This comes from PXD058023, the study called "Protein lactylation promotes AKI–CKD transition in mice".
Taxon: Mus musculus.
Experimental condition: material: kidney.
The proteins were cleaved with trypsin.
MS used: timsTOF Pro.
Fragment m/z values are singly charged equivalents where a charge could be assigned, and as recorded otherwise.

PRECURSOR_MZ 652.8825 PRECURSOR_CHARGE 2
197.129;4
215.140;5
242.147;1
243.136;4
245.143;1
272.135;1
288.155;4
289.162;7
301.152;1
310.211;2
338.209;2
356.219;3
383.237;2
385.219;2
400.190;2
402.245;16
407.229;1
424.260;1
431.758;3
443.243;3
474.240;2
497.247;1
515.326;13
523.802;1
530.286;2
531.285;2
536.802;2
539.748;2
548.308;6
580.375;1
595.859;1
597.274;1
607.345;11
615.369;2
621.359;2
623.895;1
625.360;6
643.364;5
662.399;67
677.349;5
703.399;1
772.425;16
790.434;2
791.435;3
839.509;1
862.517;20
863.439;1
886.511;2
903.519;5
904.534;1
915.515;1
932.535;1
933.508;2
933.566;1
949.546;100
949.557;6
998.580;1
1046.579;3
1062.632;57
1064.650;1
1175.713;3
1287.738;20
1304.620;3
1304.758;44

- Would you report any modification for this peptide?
  Yes, this peptide carries lactylation on K5.

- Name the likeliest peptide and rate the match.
  ELISK[Lactyl]FLLNR - good

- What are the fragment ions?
  215.140 (a_2), 243.136 (b_2), 272.135 (y_2-NH3), 288.155 (internal-SK[Lactyl]), 289.162 (y_2), 338.209 (b_3-H2O), 356.219 (b_3), 385.219 (y_3-NH3), 402.245 (y_3), 431.758 (y_6++), 443.243 (b_4), 515.326 (y_4), 548.308 (internal-ISK[Lactyl]F), 615.369 (a_5), 625.360 (b_5-H2O), 643.364 (b_5), 662.399 (y_5), 772.425 (b_6-H2O), 790.434 (b_6), 862.517 (y_6), 903.519 (b_7), 949.546 (y_7), 998.580 (b_8-H2O), 1062.632 (y_8), 1175.713 (y_9), 1304.758 (parent)

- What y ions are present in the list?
  y2, y3, y4, y5, y6, y7, y8 and y9.

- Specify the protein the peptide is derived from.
  Alpha-1-antitrypsin 1-1 (Serpina1a, P07758), residues 288 to 297 (not unique: other genes encoding it, 3).